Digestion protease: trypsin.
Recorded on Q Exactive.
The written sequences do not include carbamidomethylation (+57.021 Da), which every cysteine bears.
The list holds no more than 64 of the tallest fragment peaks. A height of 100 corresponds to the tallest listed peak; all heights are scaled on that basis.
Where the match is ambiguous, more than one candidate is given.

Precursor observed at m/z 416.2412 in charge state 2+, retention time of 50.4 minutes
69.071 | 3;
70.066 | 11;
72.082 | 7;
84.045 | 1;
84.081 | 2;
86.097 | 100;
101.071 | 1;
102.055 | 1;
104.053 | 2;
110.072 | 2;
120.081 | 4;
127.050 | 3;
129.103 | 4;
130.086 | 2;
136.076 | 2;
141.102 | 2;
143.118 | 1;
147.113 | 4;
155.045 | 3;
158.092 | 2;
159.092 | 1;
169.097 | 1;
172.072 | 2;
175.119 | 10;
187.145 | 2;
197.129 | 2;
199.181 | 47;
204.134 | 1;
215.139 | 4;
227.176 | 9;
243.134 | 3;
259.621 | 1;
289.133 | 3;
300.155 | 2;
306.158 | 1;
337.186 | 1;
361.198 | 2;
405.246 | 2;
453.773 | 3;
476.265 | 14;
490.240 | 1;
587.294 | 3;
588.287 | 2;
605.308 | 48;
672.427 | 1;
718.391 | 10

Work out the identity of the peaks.
175.119 y1+, 306.158 y2+, 476.265 y4+, 605.308 y5+, 718.391 y6+, 227.176 b2+, 158.092 y1-NH3+, 289.133 y2-NH3+, 587.294 y5-H2O+, 588.287 y5-NH3+, 199.181 a2+, 215.139 int. IE-CO, 243.134 int. IE, 300.155 int. IEG, 84.045 imm(E-H2O), 86.097 imm(L/I), 102.055 imm(E), 104.053 imm(M)

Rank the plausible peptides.
IIEGLMR, high

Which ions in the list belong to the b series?
b2.

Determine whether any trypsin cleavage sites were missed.
None present.

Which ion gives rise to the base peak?
Identity of m/z 86.097: imm(L/I) - the immonium ion of leucine or isoleucine.

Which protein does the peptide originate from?
Cobalamin biosynthesis protein CobW (LMG27198_16880, A0A9W6GTE4, Methylocystis echinoides), residues 77 to 83 (not unique: other genes encoding it, 2).